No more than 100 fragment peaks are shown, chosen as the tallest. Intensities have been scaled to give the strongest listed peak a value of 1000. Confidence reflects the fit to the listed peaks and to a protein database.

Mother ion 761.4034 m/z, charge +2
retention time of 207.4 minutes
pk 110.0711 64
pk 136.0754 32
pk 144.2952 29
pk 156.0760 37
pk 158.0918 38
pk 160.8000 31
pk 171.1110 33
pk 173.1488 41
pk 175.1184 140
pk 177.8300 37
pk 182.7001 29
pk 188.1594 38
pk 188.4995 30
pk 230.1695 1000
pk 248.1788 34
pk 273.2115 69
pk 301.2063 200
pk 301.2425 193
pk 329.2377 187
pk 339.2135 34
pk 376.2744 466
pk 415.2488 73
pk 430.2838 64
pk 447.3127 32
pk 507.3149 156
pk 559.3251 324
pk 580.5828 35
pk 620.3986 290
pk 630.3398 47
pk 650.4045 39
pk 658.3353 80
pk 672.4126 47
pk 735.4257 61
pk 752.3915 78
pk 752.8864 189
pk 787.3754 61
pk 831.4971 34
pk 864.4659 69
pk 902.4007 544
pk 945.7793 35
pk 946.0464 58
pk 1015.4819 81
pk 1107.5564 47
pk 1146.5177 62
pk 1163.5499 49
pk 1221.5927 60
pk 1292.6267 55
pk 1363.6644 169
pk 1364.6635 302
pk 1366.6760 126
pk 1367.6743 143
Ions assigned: 230.1695 is intact tag | 902.4007 is b6 | 376.2744 is y1 | 620.3986 is y3 | 301.2063 is b1 | 752.8864 is prec-NH3(2+) | 507.3149 is y2 | 1015.4819 is b7 | 658.3353 is b4 | 752.3915 is prec-H2O(2+) | 415.2488 is b2 | 864.4659 is y5 | 273.2115 is a1 | 1146.5177 is b8 | 735.4257 is y4 | 787.3754 is b5 | 1221.5927 is y8 | 1107.5564 is y7 | 630.3398 is a4
Likeliest peptide: (tmt)-ANNEEDLMK(tmt)
Match confidence: very high
Modified residues: a TMT 6/10/11-plex tag on the N-terminus and a TMT 6/10/11-plex tag on K9; Elemental formula: C58[13C]8H110N14[15N]2O22S; Precursor error: +0.8 ppm; Bonds covered: 7 of 8; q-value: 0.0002; Protein's organism: Chlamydomonas reinhardtii

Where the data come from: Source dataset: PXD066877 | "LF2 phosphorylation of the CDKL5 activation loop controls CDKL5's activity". The sample originates from Chlamydomonas reinhardtii. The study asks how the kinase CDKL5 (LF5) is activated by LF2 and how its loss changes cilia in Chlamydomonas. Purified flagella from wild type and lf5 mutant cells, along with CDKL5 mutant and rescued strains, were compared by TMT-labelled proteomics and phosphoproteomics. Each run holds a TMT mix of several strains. Recorded for this sample: method: TMT 6-plex, Q Exactive Plus. The digest was prepared with trypsin. Peptides were fragmented with HCD.